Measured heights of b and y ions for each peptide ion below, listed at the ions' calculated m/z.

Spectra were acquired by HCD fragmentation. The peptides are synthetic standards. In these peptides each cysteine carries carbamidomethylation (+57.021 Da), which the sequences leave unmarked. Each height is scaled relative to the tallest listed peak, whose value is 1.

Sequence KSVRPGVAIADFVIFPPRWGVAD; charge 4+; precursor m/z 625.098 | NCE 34
134.045: 0.18 y(1)+
205.082: 0.11 y(2)+
242.154: 0.09 b(7)+++
398.245: 0.02 b(8)++
449.233: 0.49 y(8)++
454.787: 0.09 b(9)++
490.306: 0.07 b(10)++
522.767: 0.06 y(9)++
547.819: 0.92 b(11)++
621.354: 1.00 b(12)++
670.888: 0.92 b(13)++
703.352: 0.05 y(6)+
724.446: 0.04 b(7)+
727.430: 0.26 b(14)++
795.484: 0.05 b(8)+
800.405: 0.34 y(7)+
800.964: 0.03 b(15)++
897.458: 0.98 y(8)+
908.568: 0.05 b(9)+
979.605: 0.03 b(10)+
1044.526: 0.31 y(9)+
1094.632: 0.12 b(11)+
1097.618: 0.03 b(20)++
1157.610: 0.06 y(10)+
1241.700: 0.05 b(12)+
1340.769: 0.03 b(13)+

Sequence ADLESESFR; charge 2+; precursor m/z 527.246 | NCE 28
175.119: 0.08 y(1)+
187.071: 0.19 b(2)+
300.155: 0.24 b(3)+
322.187: 0.03 y(2)+
409.219: 0.15 y(3)+
429.198: 0.08 b(4)+
434.214: 0.15 y(7)++
538.262: 0.17 y(4)+
625.294: 1.00 y(5)+
754.337: 0.58 y(6)+
867.421: 0.22 y(7)+
982.448: 0.05 y(8)+

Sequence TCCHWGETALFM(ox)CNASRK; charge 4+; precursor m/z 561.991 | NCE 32
147.113: 0.28 y(1)+
262.086: 0.29 b(2)+
368.182: 0.13 y(6)++
390.246: 0.30 y(3)+
401.642: 0.08 b(6)++
422.116: 0.07 b(3)+
441.700: 0.31 y(7)++
461.283: 0.32 y(4)+
466.163: 0.19 b(7)++
515.234: 0.95 y(8)++
516.687: 0.16 b(8)++
552.205: 0.24 b(9)++
559.175: 0.26 b(4)+
571.776: 0.66 y(9)++
575.326: 0.52 y(5)+
607.294: 0.52 y(10)++
608.615: 0.13 y(15)+++
608.747: 0.09 b(10)++
657.818: 0.43 y(11)++
661.959: 0.24 y(16)+++
715.302: 0.26 y(17)+++
722.340: 0.16 y(12)++
735.357: 1.00 y(6)+
745.254: 0.08 b(5)+
750.850: 0.41 y(13)++
802.276: 0.13 b(6)+
843.890: 0.26 y(14)++
882.392: 0.45 y(7)+
912.419: 0.07 y(15)++
931.319: 0.25 b(7)+
1029.460: 0.37 y(8)+
1103.403: 0.22 b(9)+
1142.545: 0.07 y(9)+
1213.582: 0.06 y(10)+
1216.487: 0.15 b(10)+

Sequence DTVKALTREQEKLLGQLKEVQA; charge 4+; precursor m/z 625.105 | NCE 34
217.082: 0.64 b(2)+
218.114: 0.38 y(2)+
258.145: 0.04 b(5)++
316.150: 0.07 b(3)+
317.182: 0.06 y(3)+
443.261: 0.03 b(8)++
444.245: 0.07 b(4)+
493.287: 0.10 y(9)++
504.951: 0.35 b(13)+++
507.783: 0.04 b(9)++
515.282: 0.18 b(5)+
538.302: 0.09 y(14)+++
542.646: 0.31 b(14)+++
561.653: 0.09 b(15)+++
571.812: 0.12 b(10)++
574.320: 0.29 y(5)+
590.335: 0.16 y(15)+++
604.339: 0.20 b(16)+++
628.366: 0.12 b(6)+
642.034: 0.53 b(17)+++
684.732: 0.33 b(18)+++
685.392: 0.36 y(18)+++
687.404: 0.22 y(6)+
700.381: 0.67 b(12)++
727.746: 0.67 b(19)+++
728.090: 1.00 y(19)+++
729.414: 0.08 b(7)+
756.923: 0.47 b(13)++
760.769: 0.43 b(20)+++
761.113: 0.62 y(20)+++
803.455: 0.12 b(21)+++
813.465: 0.20 b(14)++
815.462: 0.06 y(7)+
841.975: 0.08 b(15)++
872.484: 0.23 y(8)+
906.005: 0.20 b(16)++
962.547: 0.15 b(17)++
985.568: 0.08 y(9)+
1026.594: 0.06 b(18)++
1027.584: 0.05 y(18)++
1091.115: 0.04 b(19)++

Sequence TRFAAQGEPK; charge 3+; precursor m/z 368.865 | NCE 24
147.113: 0.20 y(1)+
238.634: 0.08 b(4)++
244.166: 0.82 y(2)+
258.156: 0.10 b(2)+
274.153: 0.11 b(5)++
279.648: 0.03 y(5)++
405.224: 0.25 b(3)+
430.230: 0.58 y(4)+
476.262: 1.00 b(4)+
547.299: 0.67 b(5)+
558.288: 0.33 y(5)+
629.325: 0.05 y(6)+

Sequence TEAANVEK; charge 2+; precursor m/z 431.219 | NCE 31
147.113: 0.31 y(1)+
231.098: 0.40 b(2)+
276.155: 0.14 y(2)+
489.267: 0.13 y(4)+
560.304: 0.19 y(5)+
631.341: 1.00 y(6)+

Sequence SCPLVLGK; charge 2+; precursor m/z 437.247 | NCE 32
147.113: 0.07 y(1)+
204.134: 0.25 y(2)+
248.070: 0.46 b(2)+
265.189: 0.01 y(5)++
313.715: 0.22 y(6)++
317.218: 0.62 y(3)+
345.123: 0.01 b(3)+
393.731: 0.04 y(7)++
416.287: 0.34 y(4)+
458.207: 0.01 b(4)+
529.371: 0.13 y(5)+
557.275: 0.01 b(5)+
626.424: 1.00 y(6)+
786.454: 0.01 y(7)+

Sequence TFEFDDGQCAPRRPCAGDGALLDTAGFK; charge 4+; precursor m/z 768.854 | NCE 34
147.113: 0.39 y(1)+
176.105: 0.16 y(3)++
249.123: 1.00 b(2)+
294.181: 0.30 y(2)+
351.203: 0.42 y(3)+
376.203: 0.01 y(7)++
378.166: 0.15 b(3)+
422.240: 0.16 y(4)+
523.287: 0.34 y(5)+
638.314: 0.13 y(6)+
751.398: 0.11 y(7)+
754.369: 0.05 y(21)+++
773.376: 0.40 y(22)+++
811.718: 0.24 y(23)+++
824.909: 0.04 y(16)++
850.060: 0.17 y(24)+++
864.483: 0.03 y(8)+
899.083: 0.41 y(25)+++
942.097: 0.59 y(26)+++
992.541: 0.11 y(10)+
1159.560: 0.03 y(22)++

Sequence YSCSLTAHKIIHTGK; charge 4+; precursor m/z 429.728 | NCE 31
147.113: 0.24 y(1)+
204.134: 0.09 y(2)+
251.103: 0.14 b(2)+
305.182: 0.27 y(3)+
442.241: 0.17 y(4)+
467.285: 0.30 y(8)++
489.270: 0.24 y(13)+++
502.804: 0.16 y(9)++
553.327: 0.42 y(10)++
555.325: 0.06 y(5)+
609.870: 0.34 y(11)++
653.385: 1.00 y(12)++
668.409: 0.26 y(6)+
733.401: 0.09 y(13)++
796.504: 0.18 y(7)+
933.563: 0.14 y(8)+